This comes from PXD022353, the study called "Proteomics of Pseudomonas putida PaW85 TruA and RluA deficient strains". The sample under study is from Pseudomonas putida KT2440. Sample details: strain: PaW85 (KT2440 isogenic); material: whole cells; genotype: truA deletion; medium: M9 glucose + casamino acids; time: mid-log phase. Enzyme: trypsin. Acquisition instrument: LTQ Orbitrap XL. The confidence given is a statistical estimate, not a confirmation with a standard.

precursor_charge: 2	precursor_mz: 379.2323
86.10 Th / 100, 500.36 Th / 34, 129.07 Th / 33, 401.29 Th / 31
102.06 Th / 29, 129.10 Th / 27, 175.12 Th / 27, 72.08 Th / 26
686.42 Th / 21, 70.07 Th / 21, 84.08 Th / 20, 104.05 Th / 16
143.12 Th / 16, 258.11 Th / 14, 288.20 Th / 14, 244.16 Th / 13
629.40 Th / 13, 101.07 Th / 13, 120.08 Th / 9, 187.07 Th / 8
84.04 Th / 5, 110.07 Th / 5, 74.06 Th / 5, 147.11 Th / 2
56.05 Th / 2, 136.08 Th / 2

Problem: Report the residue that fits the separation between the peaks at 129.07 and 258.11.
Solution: The gap comes to 129.04. The residue that fits is glutamate (E), residue mass 129.04.

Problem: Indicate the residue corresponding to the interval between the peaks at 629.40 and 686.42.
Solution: The match is glycine (G): gap 57.02, residue mass 57.02.

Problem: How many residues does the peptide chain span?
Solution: 7 residues in total.

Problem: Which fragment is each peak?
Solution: 72.08 Imm-V | 84.04 Imm-E-18 | 86.10 Imm-L/I | 101.07 a2 | 102.06 Imm-E | 129.07 b2 | 175.12 y1 | 187.07 internal-GE | 258.11 b3 | 288.20 y2 | 401.29 y3 | 500.36 y4 | 629.40 y5 | 686.42 y6

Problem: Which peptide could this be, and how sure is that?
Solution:
  AGEVLLR: 0.85
  AGEVLIR: 0.15

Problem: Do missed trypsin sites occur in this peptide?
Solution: No missed cleavages.

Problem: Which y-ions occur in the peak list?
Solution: y1, y2, y3, y4, y5 and y6.

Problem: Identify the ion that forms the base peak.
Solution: The ion at m/z 86.10 is Imm-L/I, corresponding to the immonium ion of leucine or isoleucine.

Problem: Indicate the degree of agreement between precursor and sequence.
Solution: Calculated m/z 379.2320 implies an error of +0.9 ppm.